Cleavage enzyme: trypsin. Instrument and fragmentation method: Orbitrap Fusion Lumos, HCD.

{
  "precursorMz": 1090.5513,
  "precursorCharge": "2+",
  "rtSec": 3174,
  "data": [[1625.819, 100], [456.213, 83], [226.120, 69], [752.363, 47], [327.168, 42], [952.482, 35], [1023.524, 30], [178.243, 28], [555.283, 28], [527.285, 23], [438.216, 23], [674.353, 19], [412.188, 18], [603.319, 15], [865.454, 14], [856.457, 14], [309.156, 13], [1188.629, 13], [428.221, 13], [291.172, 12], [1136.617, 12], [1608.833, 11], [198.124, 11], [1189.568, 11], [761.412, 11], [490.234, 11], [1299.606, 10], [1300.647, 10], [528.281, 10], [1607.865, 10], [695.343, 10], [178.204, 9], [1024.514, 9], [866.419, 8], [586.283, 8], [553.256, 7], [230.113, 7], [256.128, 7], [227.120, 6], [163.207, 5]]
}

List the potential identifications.
PQTEVPGTAYLASIGAADFSGK
P(correct): 99%

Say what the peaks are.
198.124: a2
226.120: b2
227.120: b2 M+1
291.172: y3
309.156: b3-H2O
327.168: b3
428.221: a4
456.213: b4
490.234: internal PGTAY
527.285: a5
553.256: y5
555.283: b5
603.319: internal PGTAYL
695.343: y7
752.363: y8
865.454: y9
952.482: y10
1023.524: y11
1136.617: y12
1608.833: y17-NH3
1625.819: y17

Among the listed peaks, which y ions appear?
y3, y5, y7, y8, y9, y10, y11, y12 and y17.